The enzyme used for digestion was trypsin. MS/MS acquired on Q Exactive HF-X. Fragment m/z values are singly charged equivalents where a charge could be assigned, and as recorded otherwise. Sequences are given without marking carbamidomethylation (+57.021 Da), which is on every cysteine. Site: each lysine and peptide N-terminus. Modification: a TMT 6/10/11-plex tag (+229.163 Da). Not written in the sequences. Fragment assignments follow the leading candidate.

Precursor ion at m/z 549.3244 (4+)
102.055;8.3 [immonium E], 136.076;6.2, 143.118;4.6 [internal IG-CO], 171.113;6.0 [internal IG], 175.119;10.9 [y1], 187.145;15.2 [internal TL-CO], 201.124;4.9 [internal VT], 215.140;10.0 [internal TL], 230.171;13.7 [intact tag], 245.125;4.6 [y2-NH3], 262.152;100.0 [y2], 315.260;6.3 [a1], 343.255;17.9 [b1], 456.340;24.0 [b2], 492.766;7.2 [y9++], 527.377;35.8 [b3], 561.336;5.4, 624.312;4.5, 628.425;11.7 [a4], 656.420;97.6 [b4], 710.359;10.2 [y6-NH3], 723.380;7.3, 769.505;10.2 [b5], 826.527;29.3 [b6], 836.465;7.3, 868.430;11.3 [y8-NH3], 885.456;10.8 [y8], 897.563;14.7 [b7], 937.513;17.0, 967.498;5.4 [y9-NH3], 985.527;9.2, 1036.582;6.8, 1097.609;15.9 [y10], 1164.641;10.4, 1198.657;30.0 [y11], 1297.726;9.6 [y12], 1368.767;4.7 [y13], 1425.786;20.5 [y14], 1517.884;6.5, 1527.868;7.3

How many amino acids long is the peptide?
The peptide has 19 residues.

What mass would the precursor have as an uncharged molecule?
Taking the proton mass 1.00728 off the m/z and then multiplying by 4 gives 2193.268 Da.

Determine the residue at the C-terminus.
It is arginine (R).

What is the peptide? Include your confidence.
LLAEIGAVTLVSAPRPDSR - 99%

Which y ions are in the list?
y1, y2, y8, y9, y10, y11, y12, y13 and y14.

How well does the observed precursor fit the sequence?
A theoretical m/z of 549.3244 puts the error at 0.0 ppm.

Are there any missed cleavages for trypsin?
Missed sites: 0.